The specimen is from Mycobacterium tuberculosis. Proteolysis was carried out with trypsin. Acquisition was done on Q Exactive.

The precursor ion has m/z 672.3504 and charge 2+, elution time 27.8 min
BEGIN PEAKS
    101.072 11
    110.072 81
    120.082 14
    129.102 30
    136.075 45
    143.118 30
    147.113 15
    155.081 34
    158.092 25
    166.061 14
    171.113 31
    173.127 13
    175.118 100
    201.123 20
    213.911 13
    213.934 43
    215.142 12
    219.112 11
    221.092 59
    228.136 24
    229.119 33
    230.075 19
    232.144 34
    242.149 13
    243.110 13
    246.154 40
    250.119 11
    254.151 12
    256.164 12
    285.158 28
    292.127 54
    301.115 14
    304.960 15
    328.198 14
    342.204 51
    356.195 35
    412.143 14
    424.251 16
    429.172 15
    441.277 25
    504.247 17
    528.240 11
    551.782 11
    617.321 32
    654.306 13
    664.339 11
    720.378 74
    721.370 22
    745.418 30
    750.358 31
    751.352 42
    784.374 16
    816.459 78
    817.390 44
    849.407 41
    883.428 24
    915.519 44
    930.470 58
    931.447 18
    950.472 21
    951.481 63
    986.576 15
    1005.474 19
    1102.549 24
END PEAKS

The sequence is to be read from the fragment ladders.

Precursor (2+) at m/z 672.3504: neutral mass 1342.686 Da.

The y ions, taken from the C-terminus, build up from water plus a proton (19.018):
y1 175.118: +156.100 = R
y2 246.154: +71.036 = A
y4 504.247: +258.093 = a mass that would fit E + E
y5 617.321: +113.074 = L/I
y6 745.418: +128.097 = K
y7 816.459: +71.041 = A
y8 915.519: +99.060 = V
The gap from the last y ion to the whole peptide (MH+) is 428.17, which corresponds to unidentified residues

b ladder from the N-terminus, baseline proton = 1.007:
b 243.110: +242.103 = possibly N + Q (order not shown)
b 429.172: +186.062 = possibly W, or A + D, or E + G (order not shown)
b 528.240: +99.068 = V

That gives [242.103][186.062]VAKL[258.093]AR; these steps do not settle the rest. Read L as L or I.

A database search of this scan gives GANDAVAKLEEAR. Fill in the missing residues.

- GAN: calculated 242.102, observed 242.103
- DA: calculated 186.064, observed 186.062
- EE: calculated 258.085, observed 258.093
Total: 1342.684 Da calculated, 1342.686 Da from the precursor.

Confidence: very strong, 99%
Matched peaks:
175.118: y(1)
816.459: y(7)
951.481: b(10)-H2O
915.519: y(8)
246.154: y(2)
617.321: y(5)
745.418: y(6)
158.092: y(1)-NH3
504.247: y(4)
986.576: y(9)
429.172: b(5)
412.143: b(5)-NH3
301.115: int. AND
242.149: int. AVA
243.110: b(3)
528.240: b(6)
101.072: a(2)